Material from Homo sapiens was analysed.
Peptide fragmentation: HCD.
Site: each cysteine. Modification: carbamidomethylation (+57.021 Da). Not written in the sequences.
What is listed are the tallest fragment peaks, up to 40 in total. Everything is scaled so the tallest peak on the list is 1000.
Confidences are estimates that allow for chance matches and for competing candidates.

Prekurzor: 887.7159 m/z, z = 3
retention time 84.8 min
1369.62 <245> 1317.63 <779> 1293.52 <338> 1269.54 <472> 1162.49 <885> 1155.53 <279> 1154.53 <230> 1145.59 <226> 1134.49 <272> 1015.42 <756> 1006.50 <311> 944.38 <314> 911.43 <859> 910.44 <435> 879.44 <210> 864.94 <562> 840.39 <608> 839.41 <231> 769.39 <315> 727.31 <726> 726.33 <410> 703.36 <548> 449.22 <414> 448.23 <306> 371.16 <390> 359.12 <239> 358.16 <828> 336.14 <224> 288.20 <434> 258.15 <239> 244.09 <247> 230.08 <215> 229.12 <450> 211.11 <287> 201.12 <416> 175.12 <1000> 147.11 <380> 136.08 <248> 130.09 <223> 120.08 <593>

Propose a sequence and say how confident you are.
TTLEHSDCAFMVDN(+0.98)EAIYDICR (prob. 99%)

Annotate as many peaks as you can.
120.08 = imm(F), 136.08 = imm(Y), 175.12 = y1, 448.23 = y3, 726.33 = y5, 839.41 = y6, 910.44 = y7, 944.38 = b8, 1015.42 = b9, 1134.49 = a10, 1154.53 = y9, 1155.53 = y9 isotope, 1162.49 = b10, 1269.54 = y10, 1293.52 = b11

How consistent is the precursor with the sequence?
Calculated m/z 887.7137 implies an error of +2.5 ppm.

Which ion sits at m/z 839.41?
m/z 839.41 is labelled y6, which refers to the last 6 residues (IYDICR), charge 1+.